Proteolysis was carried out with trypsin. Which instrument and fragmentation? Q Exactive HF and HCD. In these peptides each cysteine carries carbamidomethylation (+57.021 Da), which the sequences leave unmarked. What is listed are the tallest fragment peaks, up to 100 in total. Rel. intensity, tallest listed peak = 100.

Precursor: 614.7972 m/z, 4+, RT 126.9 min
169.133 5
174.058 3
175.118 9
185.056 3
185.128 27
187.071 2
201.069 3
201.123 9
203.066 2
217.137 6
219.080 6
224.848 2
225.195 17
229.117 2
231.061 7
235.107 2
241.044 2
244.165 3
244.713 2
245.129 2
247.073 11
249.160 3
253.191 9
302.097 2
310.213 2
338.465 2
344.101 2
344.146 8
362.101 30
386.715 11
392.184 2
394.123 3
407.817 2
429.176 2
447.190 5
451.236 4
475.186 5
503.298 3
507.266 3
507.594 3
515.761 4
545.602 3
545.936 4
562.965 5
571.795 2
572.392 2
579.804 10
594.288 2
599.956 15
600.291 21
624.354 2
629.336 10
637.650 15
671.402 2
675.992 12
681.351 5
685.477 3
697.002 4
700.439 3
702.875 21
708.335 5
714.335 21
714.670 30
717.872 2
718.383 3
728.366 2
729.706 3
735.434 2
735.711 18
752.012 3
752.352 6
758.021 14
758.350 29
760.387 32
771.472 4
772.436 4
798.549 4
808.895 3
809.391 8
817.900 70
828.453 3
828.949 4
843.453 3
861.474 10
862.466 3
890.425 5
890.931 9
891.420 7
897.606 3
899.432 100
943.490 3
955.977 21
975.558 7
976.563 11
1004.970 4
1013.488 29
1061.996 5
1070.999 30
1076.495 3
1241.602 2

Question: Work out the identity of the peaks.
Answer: [(175.12, "y1"), (386.72, "y6²⁺"), (451.24, "y7²⁺"), (515.76, "y8²⁺"), (579.80, "y9²⁺"), (629.34, "y10²⁺"), (702.88, "y11²⁺"), (760.39, "y12²⁺"), (817.90, "y13²⁺"), (545.60, "y13³⁺"), (899.43, "y14²⁺"), (599.96, "y14³⁺"), (955.98, "y15²⁺"), (637.65, "y15³⁺"), (1013.49, "y16²⁺"), (675.99, "y16³⁺"), (1071.00, "y17²⁺"), (714.34, "y17³⁺"), (758.02, "y18³⁺"), (185.13, "b2"), (624.35, "y5-NH3"), (808.90, "y13-H2O²⁺"), (809.39, "y13-NH3²⁺"), (890.43, "y14-H2O²⁺"), (1004.97, "y16-NH3²⁺"), (1062.00, "y17-H2O²⁺"), (201.12, "DL-CO internal"), (203.07, "DD-CO internal"), (219.08, "MD-CO internal"), (229.12, "DL internal"), (231.06, "DD internal"), (247.07, "MD internal"), (344.15, "DDL internal"), (362.10, "MDD internal"), (394.12, "YDD internal"), (475.19, "LMDD internal"), (545.94, "y13³⁺ 13C"), (600.29, "y14³⁺ 13C"), (714.67, "y17³⁺ 13C"), (758.35, "y18³⁺ 13C"), (890.93, "y14-H2O²⁺ 13C")]

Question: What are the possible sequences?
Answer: ALMDDLYDDFVKEEMPNRVR
Estimated probability: 0.99

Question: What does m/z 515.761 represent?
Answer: The identity of the m/z 515.761 peak is y8²⁺: the last 8 residues (EEMPNRVR), charge 2+.

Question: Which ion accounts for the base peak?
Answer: That's y14²⁺ at m/z 899.432, in other words the last 14 residues (YDDFVKEEMPNRVR), charge 2+.

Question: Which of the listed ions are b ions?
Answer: b2.

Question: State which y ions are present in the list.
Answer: y1, y6, y7, y8, y9, y10, y11, y12, y13, y14, y15, y16, y17 and y18.